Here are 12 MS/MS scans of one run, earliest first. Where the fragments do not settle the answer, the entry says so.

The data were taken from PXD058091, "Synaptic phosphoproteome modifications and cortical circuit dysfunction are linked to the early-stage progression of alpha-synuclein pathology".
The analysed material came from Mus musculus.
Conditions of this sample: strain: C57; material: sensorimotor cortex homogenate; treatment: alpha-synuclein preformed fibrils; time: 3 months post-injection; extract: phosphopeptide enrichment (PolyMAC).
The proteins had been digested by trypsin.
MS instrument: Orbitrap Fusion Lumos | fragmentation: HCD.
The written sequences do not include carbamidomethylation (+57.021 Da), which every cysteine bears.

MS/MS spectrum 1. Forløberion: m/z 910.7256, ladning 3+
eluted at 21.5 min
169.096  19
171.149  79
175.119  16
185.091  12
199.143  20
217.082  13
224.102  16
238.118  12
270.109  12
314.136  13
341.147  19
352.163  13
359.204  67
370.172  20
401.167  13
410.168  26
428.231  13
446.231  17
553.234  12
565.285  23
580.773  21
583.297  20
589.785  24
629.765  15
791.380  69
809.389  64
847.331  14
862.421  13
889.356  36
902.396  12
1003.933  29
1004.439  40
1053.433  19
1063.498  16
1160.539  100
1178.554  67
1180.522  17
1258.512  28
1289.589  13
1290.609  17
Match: VVNGPASPSESTSEEPGSQPEHS(ph)PSR picked at isotope +1
Conf.: 0.85
Other possibilities: anything else (confidence 0.15)
Assigned peaks: 169.096 [int PA]; 171.149 [a2]; 175.119 [y1]; 185.091 [int SP]; 199.143 [b2]; 217.082 [int SE]; 314.136 [int PSE]; 359.204 [y3]; 370.172 [int PGSQ]; 401.167 [int SPSE]; 428.231 [y4-H3PO4]; 565.285 [y5-H3PO4]; 580.773 [y11-H3PO4²⁺]; 629.765 [y11²⁺]; 791.380 [y7-H3PO4]; 889.356 [y7]; 1003.933 [y19-H3PO4²⁺]; 1004.439 [y19-H3PO4²⁺ M+1]; 1063.498 [y10-H3PO4]; 1160.539 [y11-H3PO4]; 1258.512 [y11]; 1289.589 [y12-H3PO4]

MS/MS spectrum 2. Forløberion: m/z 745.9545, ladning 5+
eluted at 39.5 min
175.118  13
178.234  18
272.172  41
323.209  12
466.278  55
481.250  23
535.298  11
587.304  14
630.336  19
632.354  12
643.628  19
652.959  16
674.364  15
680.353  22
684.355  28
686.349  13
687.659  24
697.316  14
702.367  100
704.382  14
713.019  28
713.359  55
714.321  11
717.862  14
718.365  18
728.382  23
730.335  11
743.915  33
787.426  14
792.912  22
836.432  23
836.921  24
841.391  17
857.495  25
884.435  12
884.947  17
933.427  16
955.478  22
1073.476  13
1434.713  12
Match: ARPSS(ph)PSTTWHRPASPCPSPGPGHALPPKPPS(ph)PR picked at isotope +1
Conf.: 0.35
Other possibilities: ARPS(ph)SPSTTWHRPASPCPSPGPGHALPPKPPS(ph)PR picked at isotope +1 (confidence 0.10); ARPSSPSTTWHRPAS(ph)PCPSPGPGHALPPKPPS(ph)PR picked at isotope +1 (confidence 0.05); anything else (confidence 0.50)
These differ only in where the modification sits.
Assigned peaks under the best match: 175.118 [y1]; 272.172 [y2]; 323.209 [int PPK]; 481.250 [b5-H3PO4]; 535.298 [y5-H3PO4]; 652.959 [b17³⁺]; 714.321 [b19³⁺]; 743.915 [y15-H3PO4²⁺]; 787.426 [y16-H3PO4²⁺]; 792.912 [y15²⁺]; 836.432 [y16²⁺]; 841.391 [y7-NH3]; 857.495 [y8-H3PO4]; 884.947 [y17²⁺]; 955.478 [y8]

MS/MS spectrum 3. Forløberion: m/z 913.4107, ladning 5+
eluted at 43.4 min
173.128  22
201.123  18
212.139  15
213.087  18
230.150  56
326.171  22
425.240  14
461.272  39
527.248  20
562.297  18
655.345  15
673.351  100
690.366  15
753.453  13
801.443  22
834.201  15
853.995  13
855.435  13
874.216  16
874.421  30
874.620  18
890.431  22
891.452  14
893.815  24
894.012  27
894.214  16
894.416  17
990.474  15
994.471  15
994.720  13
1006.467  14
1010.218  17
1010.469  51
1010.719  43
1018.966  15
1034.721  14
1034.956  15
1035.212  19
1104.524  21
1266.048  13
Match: unknown

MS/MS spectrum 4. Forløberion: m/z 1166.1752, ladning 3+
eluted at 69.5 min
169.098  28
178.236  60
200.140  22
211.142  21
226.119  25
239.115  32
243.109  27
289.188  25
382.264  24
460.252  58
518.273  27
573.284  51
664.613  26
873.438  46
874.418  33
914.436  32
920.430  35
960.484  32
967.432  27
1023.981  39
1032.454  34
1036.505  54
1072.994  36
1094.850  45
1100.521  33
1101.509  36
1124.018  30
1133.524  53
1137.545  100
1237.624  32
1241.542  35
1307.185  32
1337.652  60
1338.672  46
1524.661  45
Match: YS(ph)GHDDLIRSDVS(ph)DISTHTVTYGNIEGNAAK picked at isotope +1
Conf.: 0.20
Other possibilities: YSGHDDLIRS(ph)DVS(ph)DISTHTVTYGNIEGNAAK picked at isotope +1 (confidence 0.10); YS(ph)GHDDLIRSDVSDIS(ph)THTVTYGNIEGNAAK picked at isotope +1 (confidence 0.10); YSGHDDLIRS(ph)DVSDIS(ph)THTVTYGNIEGNAAK picked at isotope +1 (confidence 0.10); anything else (confidence 0.50)
These differ only in where the modification sits.
Assigned peaks under the best match: 200.140 [y2-H2O]; 243.109 [int GNA]; 289.188 [y3]; 460.252 [y5]; 873.438 [y9]; 1036.505 [y10]; 1137.545 [y11]; 1241.542 [b11-H3PO4]; 1337.652 [y13]

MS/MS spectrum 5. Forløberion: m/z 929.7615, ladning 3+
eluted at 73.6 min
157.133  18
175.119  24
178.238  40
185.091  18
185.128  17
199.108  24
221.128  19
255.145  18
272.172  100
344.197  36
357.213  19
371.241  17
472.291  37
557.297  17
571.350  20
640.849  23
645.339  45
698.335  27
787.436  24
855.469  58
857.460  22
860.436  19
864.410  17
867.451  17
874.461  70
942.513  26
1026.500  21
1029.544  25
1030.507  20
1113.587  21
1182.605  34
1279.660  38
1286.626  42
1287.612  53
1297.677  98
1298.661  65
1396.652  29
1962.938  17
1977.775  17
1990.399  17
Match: ALATPSTPPNSPAQS(ph)PCSSPLPFEPR picked at isotope +1
Conf.: 0.30
Other possibilities: ALATPS(ph)TPPN(deam)SPAQSPCSSPLPFEPR (confidence 0.25); ALATPSTPPNS(ph)PAQSPCSSPLPFEPR picked at isotope +1 (confidence 0.15); ALATPS(ph)TPPNSPAQ(deam)SPCSSPLPFEPR (confidence 0.05); anything else (confidence 0.25)
Assigned peaks under the best match: 157.133 [a2]; 175.119 [y1]; 185.128 [b2]; 255.145 [y2-NH3]; 272.172 [y2]; 357.213 [b4]; 645.339 [y5]; 855.469 [y7]; 942.513 [y8]; 1029.544 [y9]; 1286.626 [y11]

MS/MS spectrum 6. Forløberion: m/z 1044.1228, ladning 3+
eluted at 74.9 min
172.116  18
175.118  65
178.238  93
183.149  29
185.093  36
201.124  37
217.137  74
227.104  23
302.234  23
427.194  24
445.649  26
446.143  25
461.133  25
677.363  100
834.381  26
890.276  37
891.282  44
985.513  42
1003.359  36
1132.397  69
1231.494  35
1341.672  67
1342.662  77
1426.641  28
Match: HQM(ox)SCDDIEVLSTGTPLQQES(ph)PELYR picked at isotope +1
Conf.: 0.80
Other possibilities: anything else (confidence 0.20)
Assigned peaks: 175.118 [y1]; 201.124 [int LS]; 227.104 [int PE]; 445.649 [b7²⁺]; 677.363 [y5]; 890.276 [b7]; 891.282 [b7 M+1]; 1003.359 [b8]; 1132.397 [b9]; 1341.672 [y11-H3PO4]

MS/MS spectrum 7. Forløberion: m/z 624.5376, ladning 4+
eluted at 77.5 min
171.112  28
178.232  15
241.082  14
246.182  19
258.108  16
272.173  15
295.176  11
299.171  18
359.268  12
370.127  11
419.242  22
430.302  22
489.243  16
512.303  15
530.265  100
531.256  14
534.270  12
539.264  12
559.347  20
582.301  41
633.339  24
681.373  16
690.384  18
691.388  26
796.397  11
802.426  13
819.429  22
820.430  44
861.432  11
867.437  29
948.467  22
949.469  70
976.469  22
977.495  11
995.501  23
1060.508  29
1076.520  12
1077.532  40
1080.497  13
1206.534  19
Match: LDDGHLNN(deam)S(ph)LGSPVQADVYFPR
Conf.: 0.40
Other possibilities: LDDGHLN(deam)NS(ph)LGSPVQADVYFPR (confidence 0.40); LDDGHLNNSLGS(ph)PVQADVYFPR picked at isotope +1 (confidence 0.05); anything else (confidence 0.15)
Assigned peaks under the best match: 272.173 [y2]; 299.171 [int VQA]; 419.242 [y3]; 489.243 [y8-H2O²⁺]; 539.264 [y9-NH3²⁺]; 582.301 [y4]; 681.373 [y5]; 796.397 [y6]; 867.437 [y7]; 977.495 [y8-H2O]; 995.501 [y8]; 1077.532 [y9-NH3]; 1206.534 [b12-H3PO4]

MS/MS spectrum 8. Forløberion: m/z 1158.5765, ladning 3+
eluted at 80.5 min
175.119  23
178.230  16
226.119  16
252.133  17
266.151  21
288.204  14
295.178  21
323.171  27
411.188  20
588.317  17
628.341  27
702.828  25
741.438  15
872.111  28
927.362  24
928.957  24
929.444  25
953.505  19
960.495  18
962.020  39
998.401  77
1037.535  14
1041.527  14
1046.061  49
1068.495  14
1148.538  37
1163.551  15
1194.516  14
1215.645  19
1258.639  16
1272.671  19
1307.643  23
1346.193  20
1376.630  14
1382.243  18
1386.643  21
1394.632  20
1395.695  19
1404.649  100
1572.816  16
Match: S(ph)QSLTNAFNLPEPAPPRPSLSQDEVKAETIR picked at isotope +1
Conf.: 0.60
Other possibilities: SQS(ph)LTNAFNLPEPAPPRPSLSQDEVKAETIR picked at isotope +1 (confidence 0.15); SQSLT(ph)NAFNLPEPAPPRPSLSQDEVKAETIR picked at isotope +1 (confidence 0.10); anything else (confidence 0.15)
These differ only in where the modification sits.
Assigned peaks under the best match: 175.119 [y1]; 266.151 [int PAP]; 288.204 [y2]; 953.505 [y17-NH3²⁺]; 962.020 [y17²⁺]; 1037.535 [y19-NH3²⁺]; 1046.061 [y19²⁺]; 1215.645 [y22²⁺]; 1258.639 [y11-NH3]; 1272.671 [y23²⁺]; 1346.193 [y24²⁺]; 1572.816 [y14]

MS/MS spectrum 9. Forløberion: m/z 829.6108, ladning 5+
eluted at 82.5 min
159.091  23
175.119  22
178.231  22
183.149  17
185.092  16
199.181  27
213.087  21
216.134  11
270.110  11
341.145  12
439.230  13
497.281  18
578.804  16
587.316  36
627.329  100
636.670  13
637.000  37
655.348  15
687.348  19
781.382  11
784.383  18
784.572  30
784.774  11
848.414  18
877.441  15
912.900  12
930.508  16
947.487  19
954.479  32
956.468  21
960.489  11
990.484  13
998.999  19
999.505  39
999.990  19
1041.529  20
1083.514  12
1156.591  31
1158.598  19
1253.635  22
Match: LLPDGAADGSFYLHSPEGLSKPPLS(ph)PYPPEGASKPLSDR picked at isotope +1
Conf.: 0.30
Other possibilities: LLPDGAADGSFYLHS(ph)PEGLSKPPLSPYPPEGASKPLSDR picked at isotope +1 (confidence 0.15); LLPDGAADGSFYLHSPEGLS(ph)KPPLSPYPPEGASKPLSDR picked at isotope +1 (confidence 0.05); anything else (confidence 0.50)
These differ only in where the modification sits.
Assigned peaks under the best match: 175.119 [y1]; 199.181 [a2]; 270.110 [int PDG]; 341.145 [int PDGA]; 578.804 [y11²⁺]; 587.316 [y5]; 627.329 [y12²⁺]; 930.508 [y9]; 1041.529 [y10-H2O]; 1156.591 [y11]; 1158.598 [y21²⁺]; 1253.635 [y12]

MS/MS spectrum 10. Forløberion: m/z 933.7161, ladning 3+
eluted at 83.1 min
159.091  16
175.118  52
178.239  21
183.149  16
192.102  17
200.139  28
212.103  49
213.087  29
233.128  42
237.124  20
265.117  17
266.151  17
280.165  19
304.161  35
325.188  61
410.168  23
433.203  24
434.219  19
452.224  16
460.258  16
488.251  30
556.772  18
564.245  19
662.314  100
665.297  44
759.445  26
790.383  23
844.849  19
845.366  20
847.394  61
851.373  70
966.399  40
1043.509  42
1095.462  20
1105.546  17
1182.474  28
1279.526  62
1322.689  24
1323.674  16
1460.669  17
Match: YTPYPNLYPDQS(ph)PSEDWTMEER picked at isotope +1
Conf.: 0.98
Assigned peaks: 159.091 [imm. W]; 175.118 [y1]; 237.124 [a2]; 265.117 [b2]; 304.161 [y2]; 325.188 [int PNL]; 433.203 [y3]; 488.251 [int YPNL]; 564.245 [y4]; 665.297 [y5]; 844.849 [y14-H3PO4²⁺]; 851.373 [y6]; 966.399 [y7]; 1182.474 [y9]; 1279.526 [y10]

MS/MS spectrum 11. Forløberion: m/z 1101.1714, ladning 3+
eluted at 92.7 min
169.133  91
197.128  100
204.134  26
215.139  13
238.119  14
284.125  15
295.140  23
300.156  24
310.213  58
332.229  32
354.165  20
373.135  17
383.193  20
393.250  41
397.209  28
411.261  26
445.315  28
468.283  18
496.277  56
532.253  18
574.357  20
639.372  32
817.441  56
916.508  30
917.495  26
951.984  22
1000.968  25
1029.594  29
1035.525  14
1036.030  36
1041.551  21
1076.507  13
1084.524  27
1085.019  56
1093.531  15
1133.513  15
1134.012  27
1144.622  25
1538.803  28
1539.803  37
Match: ADLPVITIDPAS(ph)PQS(ph)PES(ph)VDLVNEELKGK
Conf.: 0.55
Other possibilities: ADLPVIT(ph)IDPAS(ph)PQS(ph)PESVDLVNEELKGK (confidence 0.10); ADLPVIT(ph)IDPASPQS(ph)PES(ph)VDLVNEELKGK (confidence 0.10); ADLPVIT(ph)IDPAS(ph)PQSPES(ph)VDLVNEELKGK (confidence 0.10)
These differ only in where the modification sits.
Assigned peaks under the best match: 204.134 [y2]; 284.125 [int DPA]; 300.156 [b3]; 310.213 [int LPV]; 332.229 [y3]; 373.135 [int NEE]; 397.209 [b4]; 411.261 [int PVIT]; 445.315 [y4]; 468.283 [a5]; 496.277 [b5]; 574.357 [y5]; 639.372 [int PVITID]; 817.441 [y7]; 916.508 [y8]; 1029.594 [y9]; 1133.513 [y20-H3PO4²⁺]; 1134.012 [y20-H3PO4²⁺ M+1]; 1144.622 [y10]; 1538.803 [y14-H3PO4]; 1539.803 [y14-H3PO4 M+1]

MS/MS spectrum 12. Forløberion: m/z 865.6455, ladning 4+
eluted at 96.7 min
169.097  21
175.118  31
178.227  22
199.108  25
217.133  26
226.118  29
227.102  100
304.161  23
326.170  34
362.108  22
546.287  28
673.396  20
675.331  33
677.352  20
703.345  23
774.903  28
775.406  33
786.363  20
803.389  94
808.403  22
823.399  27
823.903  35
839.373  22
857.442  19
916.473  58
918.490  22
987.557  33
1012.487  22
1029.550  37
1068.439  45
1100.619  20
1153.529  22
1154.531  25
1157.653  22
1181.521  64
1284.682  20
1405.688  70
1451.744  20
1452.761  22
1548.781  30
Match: SGHLGSGEGGN(deam)GGLPFAACSPPS(ph)PSALIQELEER
Conf.: 0.90
Assigned peaks: 175.118 [y1]; 304.161 [y2]; 362.108 [int PPS(ph)]; 546.287 [y4]; 675.331 [y5]; 677.352 [y12-H3PO4²⁺]; 786.363 [y6-NH3]; 803.389 [y6]; 823.399 [y14²⁺]; 823.903 [y14²⁺ M+1]; 839.373 [b10]; 916.473 [y7]; 1029.550 [y8]; 1068.439 [b13]; 1153.529 [a14]; 1154.531 [a14 M+1]; 1181.521 [b14]; 1284.682 [y11]